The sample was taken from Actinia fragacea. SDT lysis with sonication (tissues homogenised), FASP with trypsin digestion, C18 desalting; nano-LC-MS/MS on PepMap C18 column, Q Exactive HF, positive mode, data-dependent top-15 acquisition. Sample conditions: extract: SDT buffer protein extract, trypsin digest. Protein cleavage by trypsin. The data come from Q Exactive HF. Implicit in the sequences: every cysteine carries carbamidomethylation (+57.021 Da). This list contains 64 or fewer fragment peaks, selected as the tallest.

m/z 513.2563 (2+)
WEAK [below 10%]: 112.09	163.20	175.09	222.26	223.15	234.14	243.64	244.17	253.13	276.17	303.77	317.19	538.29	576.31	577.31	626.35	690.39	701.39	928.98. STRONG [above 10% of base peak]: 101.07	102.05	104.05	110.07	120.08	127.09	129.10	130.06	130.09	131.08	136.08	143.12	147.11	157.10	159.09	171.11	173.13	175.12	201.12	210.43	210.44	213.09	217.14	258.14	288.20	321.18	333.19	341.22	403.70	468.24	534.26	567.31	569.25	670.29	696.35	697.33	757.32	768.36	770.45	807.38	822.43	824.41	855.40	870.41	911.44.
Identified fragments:
147.11	y1
333.19	y2
534.26	y4
697.33	y5
855.40	y7
171.11	b2
258.14	b3
129.10	y1-H2O
130.09	y1-NH3
143.12	a2
136.08	imm(Y)
159.09	imm(W)
Likeliest peptide: GLSAYSNWK, 0.99
Modified residues: none | Precursor error: +0.2 ppm | Intensity explained: 30% | Backbone bonds with an ion: 6 of 8 | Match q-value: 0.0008 | Neutral mass: 1024.498 Da | Order not shown by the fragments: G1-L2, S6-N7